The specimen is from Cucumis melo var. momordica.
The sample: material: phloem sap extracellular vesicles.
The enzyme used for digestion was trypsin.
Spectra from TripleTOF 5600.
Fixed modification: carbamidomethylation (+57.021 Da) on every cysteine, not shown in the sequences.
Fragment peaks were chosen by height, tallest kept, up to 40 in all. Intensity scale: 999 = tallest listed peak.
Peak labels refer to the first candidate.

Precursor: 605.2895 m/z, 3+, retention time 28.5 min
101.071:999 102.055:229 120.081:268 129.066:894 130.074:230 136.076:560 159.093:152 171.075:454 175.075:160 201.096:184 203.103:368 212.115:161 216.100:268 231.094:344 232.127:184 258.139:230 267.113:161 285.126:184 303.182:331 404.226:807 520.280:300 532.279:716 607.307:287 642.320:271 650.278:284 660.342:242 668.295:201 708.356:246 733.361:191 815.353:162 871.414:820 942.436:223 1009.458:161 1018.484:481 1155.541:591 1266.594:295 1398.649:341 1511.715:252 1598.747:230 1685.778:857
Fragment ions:
- y3++, 212.115
- y4, 520.280
- y5, 607.307
- y6, 708.356
- y7, 871.414
- y8, 1018.484
- y9, 1155.541
- y11, 1398.649
- y12, 1511.715
- y13, 1598.747
- y14, 1685.778
- b2, 129.066
- b3, 216.100
- y10-NH3, 1266.594
- a2, 101.071
- Imm-E, 102.055
- Imm-F, 120.081
- Imm-Y, 136.076
Shortlist:
1) GASSIDQHFYTSPFEK [0.90]
Mods: none | Monoisotopic mass: 1812.8319 Da | Error: +8.1 ppm | Intensity explained: 56% | Cleavages seen: 11 of 15 | Source protein: Glucose-6-phosphate isomerase (E6C27_scaffold82G005820, A0A5A7VHL8) | Measured neutral mass: 1812.847 Da